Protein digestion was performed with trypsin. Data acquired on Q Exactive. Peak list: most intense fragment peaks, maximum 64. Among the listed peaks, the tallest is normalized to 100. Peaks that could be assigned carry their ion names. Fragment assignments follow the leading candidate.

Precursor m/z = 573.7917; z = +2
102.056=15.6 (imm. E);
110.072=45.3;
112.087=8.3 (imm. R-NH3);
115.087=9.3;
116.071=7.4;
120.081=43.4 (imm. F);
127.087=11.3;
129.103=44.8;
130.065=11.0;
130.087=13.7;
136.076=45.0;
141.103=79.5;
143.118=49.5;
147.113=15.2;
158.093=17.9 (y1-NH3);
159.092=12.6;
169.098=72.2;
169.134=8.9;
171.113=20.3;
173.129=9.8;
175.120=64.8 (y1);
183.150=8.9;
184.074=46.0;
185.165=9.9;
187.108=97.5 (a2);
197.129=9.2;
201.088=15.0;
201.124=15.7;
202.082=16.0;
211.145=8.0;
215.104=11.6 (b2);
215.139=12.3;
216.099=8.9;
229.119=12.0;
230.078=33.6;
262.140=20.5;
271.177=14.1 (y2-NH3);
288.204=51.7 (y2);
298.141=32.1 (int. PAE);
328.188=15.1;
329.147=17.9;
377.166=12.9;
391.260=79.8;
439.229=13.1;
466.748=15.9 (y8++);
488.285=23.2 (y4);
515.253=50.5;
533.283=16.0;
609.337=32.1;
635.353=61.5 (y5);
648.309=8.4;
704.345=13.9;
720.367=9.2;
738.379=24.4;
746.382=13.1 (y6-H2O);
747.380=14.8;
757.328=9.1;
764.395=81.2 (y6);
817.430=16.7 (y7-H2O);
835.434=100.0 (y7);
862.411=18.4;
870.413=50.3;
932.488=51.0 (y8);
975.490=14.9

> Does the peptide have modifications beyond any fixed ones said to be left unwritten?
No.

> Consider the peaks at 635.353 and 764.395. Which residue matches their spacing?
The step is 129.042; glutamate (E) has residue mass 129.043 and matches it.

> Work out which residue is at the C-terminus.
The residue is arginine (R).

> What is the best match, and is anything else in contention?
- DVPAEFAELR	0.99

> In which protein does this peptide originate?
Clavaminate synthase-like protein (NCU02560, Q7SHQ5), residues 41 to 50.

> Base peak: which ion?
At m/z 835.434 the ion is y7, which denotes the last 7 residues (AEFAELR), charge 1+.

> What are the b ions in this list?
b2.

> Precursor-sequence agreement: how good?
Theoretical m/z 573.7931; mass error -2.5 ppm.